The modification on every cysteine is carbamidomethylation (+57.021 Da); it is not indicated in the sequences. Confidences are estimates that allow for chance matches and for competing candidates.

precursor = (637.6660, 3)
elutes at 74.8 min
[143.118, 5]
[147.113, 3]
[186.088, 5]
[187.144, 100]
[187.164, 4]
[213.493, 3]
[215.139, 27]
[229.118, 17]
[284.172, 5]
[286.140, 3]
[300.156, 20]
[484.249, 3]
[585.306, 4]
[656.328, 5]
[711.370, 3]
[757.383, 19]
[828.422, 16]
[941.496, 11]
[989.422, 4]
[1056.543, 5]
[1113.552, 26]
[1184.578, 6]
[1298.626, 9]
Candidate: TIIDAVNAGDLATATAEHK
How sure: 0.99
Monoisotopic mass: 1909.9745 Da | Error: +0.9 ppm | Bond coverage: 13 of 18 | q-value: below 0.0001 | Protein: 4-hydroxy-tetrahydrodipicolinate synthase (dapA, A0ACD4B237) | Protein positions: 220-238 | Stretches of unproven order: T1-I2, I3-V6, A16-E17
Peak assignments: 147.113 (y1), 186.088 (int(NA)), 187.144 (a2), 215.139 (b2), 229.118 (int(ID)), 284.172 (y2), 286.140 (int(DAV)), 300.156 (int(IDA)), 484.249 (y4), 585.306 (y5), 656.328 (y6), 757.383 (y7), 828.422 (y8), 941.496 (y9), 1056.543 (y10), 1113.552 (y11), 1184.578 (y12), 1298.626 (y13)

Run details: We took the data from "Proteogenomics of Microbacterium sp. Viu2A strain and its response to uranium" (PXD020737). Sample species: Microbacterium sp. Experimental condition: strain: Viu2A. Enzyme used for proteolysis: trypsin. Instrument = Q Exactive HF.